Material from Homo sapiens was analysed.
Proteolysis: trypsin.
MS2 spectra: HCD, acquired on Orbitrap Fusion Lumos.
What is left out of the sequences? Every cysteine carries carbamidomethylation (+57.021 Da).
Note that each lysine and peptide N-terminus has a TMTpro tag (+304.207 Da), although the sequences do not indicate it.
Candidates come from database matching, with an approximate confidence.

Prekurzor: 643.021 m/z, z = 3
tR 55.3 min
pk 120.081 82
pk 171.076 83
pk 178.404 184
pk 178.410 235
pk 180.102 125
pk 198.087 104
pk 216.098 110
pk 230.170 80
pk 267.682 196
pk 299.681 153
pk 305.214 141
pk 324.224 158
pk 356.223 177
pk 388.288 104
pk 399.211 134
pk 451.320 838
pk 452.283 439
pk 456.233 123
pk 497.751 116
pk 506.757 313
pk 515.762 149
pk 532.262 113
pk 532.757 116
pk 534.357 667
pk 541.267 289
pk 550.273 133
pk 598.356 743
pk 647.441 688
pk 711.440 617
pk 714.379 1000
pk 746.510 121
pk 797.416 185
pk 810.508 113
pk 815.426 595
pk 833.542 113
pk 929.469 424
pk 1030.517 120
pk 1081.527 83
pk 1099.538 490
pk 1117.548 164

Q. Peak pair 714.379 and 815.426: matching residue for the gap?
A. A difference of 101.047 is observed; it matches threonine (T), residue mass 101.048.

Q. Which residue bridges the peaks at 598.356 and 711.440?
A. The residue matching the gap of 113.084 is leucine or isoleucine (L/I), residue mass 113.084.

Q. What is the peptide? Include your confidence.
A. FFDTNTSVLM[Oxidation]K, confident

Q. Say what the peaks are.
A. 120.081 (immonium F), 198.087 (internal TN-H2O), 216.098 (internal TN), 267.682 (y2-CH4SO++), 299.681 (y2++), 305.214 (whole tag), 324.224 (y3-CH4SO++), 356.223 (y3++), 451.320 (y1), 452.283 (b1), 534.357 (y2-CH4SO), 598.356 (y2), 647.441 (y3-CH4SO), 711.440 (y3), 714.379 (b3), 746.510 (y4-CH4SO), 797.416 (b4-H2O), 810.508 (y4), 815.426 (b4), 833.542 (y5-CH4SO), 929.469 (b5), 1030.517 (b6), 1099.538 (b7-H2O), 1117.548 (b7)

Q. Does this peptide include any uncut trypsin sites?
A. No site was missed.